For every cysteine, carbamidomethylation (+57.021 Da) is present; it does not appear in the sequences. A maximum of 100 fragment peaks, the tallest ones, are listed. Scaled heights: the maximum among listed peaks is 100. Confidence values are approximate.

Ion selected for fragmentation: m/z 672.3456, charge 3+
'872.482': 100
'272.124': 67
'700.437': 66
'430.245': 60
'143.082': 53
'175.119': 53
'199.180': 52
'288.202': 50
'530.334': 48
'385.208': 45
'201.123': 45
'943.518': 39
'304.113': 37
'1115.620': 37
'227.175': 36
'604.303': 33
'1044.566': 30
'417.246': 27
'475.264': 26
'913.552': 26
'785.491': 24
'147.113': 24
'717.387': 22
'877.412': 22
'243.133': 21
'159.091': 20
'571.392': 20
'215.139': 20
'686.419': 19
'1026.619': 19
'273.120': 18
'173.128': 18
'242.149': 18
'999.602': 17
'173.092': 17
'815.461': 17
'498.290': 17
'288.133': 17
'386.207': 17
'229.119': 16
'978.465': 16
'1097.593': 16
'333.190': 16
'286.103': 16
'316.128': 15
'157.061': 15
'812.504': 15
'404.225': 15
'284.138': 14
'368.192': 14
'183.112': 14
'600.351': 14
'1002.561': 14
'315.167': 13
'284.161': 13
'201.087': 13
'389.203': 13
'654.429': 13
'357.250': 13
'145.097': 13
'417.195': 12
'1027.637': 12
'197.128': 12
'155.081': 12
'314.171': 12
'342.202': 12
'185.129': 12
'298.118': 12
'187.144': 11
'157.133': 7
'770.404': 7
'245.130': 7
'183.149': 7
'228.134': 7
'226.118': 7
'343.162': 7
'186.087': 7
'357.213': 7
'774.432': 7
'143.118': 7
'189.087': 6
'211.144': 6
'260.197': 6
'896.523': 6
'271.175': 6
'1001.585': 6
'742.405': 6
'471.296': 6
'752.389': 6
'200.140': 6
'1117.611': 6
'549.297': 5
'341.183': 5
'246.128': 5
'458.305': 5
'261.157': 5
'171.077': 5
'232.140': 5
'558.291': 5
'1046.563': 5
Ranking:
- ISTILFGAAYTCLEAATGR, probability 99%
Theoretical neutral mass: 2014.0194 Da
Explained intensity: 16%
Taxon: Homo sapiens
Observed mass: 2014.015 Da
Interpreted peaks: 175.12 -> y1, 201.12 -> b2, 604.30 -> y6, 475.26 -> y5, 717.39 -> y7, 877.41 -> y8, 173.13 -> a2, 978.47 -> y9, 333.19 -> y3, 404.23 -> y4, 183.11 -> b2-H2O, 284.16 -> b3-H2O, 232.14 -> y2

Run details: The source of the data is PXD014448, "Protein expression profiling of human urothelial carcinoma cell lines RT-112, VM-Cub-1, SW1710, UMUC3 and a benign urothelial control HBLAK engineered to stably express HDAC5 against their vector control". The sample derives from Homo sapiens. The sample: strain: VM-CUB-1; material: cultured cells; genotype: HDAC5 overexpression (lentiviral); health: urothelial carcinoma; medium: DMEM GlutaMAX with 10% fetal calf serum. Digestion was done with trypsin. Spectra were recorded on Q Exactive using HCD fragmentation.